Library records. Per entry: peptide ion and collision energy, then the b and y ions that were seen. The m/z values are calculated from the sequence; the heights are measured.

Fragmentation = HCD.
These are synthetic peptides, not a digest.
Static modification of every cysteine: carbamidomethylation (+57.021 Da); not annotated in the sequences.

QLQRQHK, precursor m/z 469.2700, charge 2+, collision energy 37
147.11	100	y1+
242.15	11	b2+
284.17	12	y2+
396.22	49	b6++
526.31	34	b4+
654.37	33	b5+
696.39	65	y5+
791.43	40	b6+

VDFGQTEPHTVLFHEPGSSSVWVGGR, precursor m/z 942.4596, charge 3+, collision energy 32
175.12	4	y1+
215.10	9	b2+
289.16	8	y3+
362.17	4	b3+
388.23	4	y4+
419.19	4	b4+
544.78	8	y11++
547.25	4	b5+
574.31	7	y5+
648.30	2	b6+
673.38	3	y6+
677.83	2	y13++
760.41	4	y7+
777.34	2	b7+
804.89	3	b14++
807.90	2	y15++
847.44	6	y8+
857.44	2	y16++
869.42	7	b15++
907.96	3	y17++
934.47	8	y9+
991.50	9	y10+
1011.45	2	b9+
1025.02	21	y19++
1088.55	100	y11+
1089.54	67	y20++
1112.50	3	b10+
1140.06	5	y21++
1211.57	3	b11+
1217.59	14	y12+
1219.57	4	b22++
1232.60	4	y23++
1324.65	3	b12+
1354.65	9	y13+
1471.72	5	b13+
1501.72	5	y14+
1614.80	3	y15+

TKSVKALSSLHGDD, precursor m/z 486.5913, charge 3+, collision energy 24
134.04	40	y1+
230.15	16	b2+
249.07	3	y2+
272.68	2	b5++
306.09	5	y3+
308.19	5	b6++
364.74	8	b7++
365.65	2	y7++
416.25	2	b4+
422.20	2	y8++
443.15	5	y4+
521.76	11	y10++
544.35	3	b5+
571.30	5	y11++
576.84	8	b11++
605.35	3	b12++
614.81	100	y12++
643.27	6	y6+
662.86	23	b13++
678.86	5	y13++
730.30	21	y7+
843.38	5	y8+
914.42	6	y9+
1042.52	2	y10+

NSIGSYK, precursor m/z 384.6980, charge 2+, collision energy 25
147.11	14	y1+
202.08	20	b2+
284.16	2	y5++
310.18	10	y2+
315.17	6	b3+
397.21	7	y3+
454.23	100	y4+
567.31	51	y5+
654.35	28	y6+

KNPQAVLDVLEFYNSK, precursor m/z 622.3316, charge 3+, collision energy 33
147.11	6	y1+
234.14	21	y2+
234.63	2	b4++
270.15	6	b5++
319.68	12	b6++
348.19	39	y3+
376.23	6	b7++
433.74	16	b8++
450.73	3	y7++
468.26	12	b4+
483.27	6	b9++
511.25	46	y4+
539.29	52	b5+
638.36	61	b6+
658.32	82	y5+
699.37	4	y12++
751.45	11	b7+
787.36	99	y6+
866.47	100	b8+
900.45	61	y7+
965.54	46	b9+
999.51	11	y8+
1078.63	5	b10+
1114.54	16	y9+
1207.67	3	b11+
1227.63	6	y10+

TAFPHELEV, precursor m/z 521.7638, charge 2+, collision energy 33
118.09	42	y1+
173.09	100	b2+
247.13	4	y2+
320.16	6	b3+
342.16	5	b6++
360.21	1	y3+
362.19	14	y6++
435.72	1	y7++
463.22	2	b8++
471.24	1	y8++
489.26	3	y4+
554.27	8	b5+
626.31	53	y5+
683.31	19	b6+
723.37	57	y6+
796.40	14	b7+
870.44	33	y7+
925.44	13	b8+
941.47	5	y8+

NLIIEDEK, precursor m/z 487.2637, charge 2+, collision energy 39
147.11	51	y1+
228.13	72	b2+
276.16	100	y2+
341.22	25	b3+
391.18	78	y3+
520.22	71	y4+
633.31	87	y5+
746.39	48	y6+

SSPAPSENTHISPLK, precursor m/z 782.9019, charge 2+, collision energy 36
147.11	24	y1+
175.07	9	b2+
260.20	8	y2+
272.12	17	b3+
343.16	12	b4+
357.25	42	y3+
444.28	46	y4+
519.78	6	y9++
557.37	17	y5+
563.30	15	y10++
611.82	85	y11++
647.34	13	y12++
694.42	20	y6+
695.87	6	y13++
770.33	2	b8+
795.47	13	y7+
909.52	19	y8+
1008.44	2	b10+
1038.56	13	y9+
1121.52	2	b11+
1125.59	32	y10+
1222.64	100	y11+
1293.68	14	y12+
1390.73	6	y13+

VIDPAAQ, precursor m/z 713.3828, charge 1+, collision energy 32
147.08	13	y1+
213.16	7	b2+
218.11	39	y2+
289.15	7	y3+
328.19	19	b3+
386.20	100	y4+
425.24	8	b4+
496.28	12	b5+
501.23	17	y5+
567.31	16	b6+

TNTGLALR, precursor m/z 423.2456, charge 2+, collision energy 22
175.12	6	y1+
216.10	57	b2+
288.20	7	y2+
315.70	3	y6++
317.15	13	b3+
359.24	34	y3+
372.72	3	y7++
472.32	17	y4+
487.25	2	b5+
529.35	58	y5+
630.39	100	y6+
744.44	5	y7+

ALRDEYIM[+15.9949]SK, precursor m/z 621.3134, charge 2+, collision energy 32
147.11	31	y1+
185.13	4	b2+
234.14	70	y2+
341.23	7	b3+
374.68	5	b6++
381.18	31	y3+
431.23	4	b7++
456.26	13	b4+
494.26	6	y4+
504.74	3	b8++
529.25	2	y8++
548.26	1	b9++
585.30	30	b5+
657.33	6	y5+
748.36	80	b6+
786.37	3	y6+
861.45	100	b7+
901.40	5	y7+
1008.48	29	b8+
1057.50	1	y8+
1095.51	8	b9+

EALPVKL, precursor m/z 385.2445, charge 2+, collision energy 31
132.10	5	y1+
201.09	25	b2+
228.66	43	y4++
260.20	100	y2+
285.20	1	y5++
359.27	17	y3+
456.32	75	y4+
569.40	7	y5+
640.44	2	y6+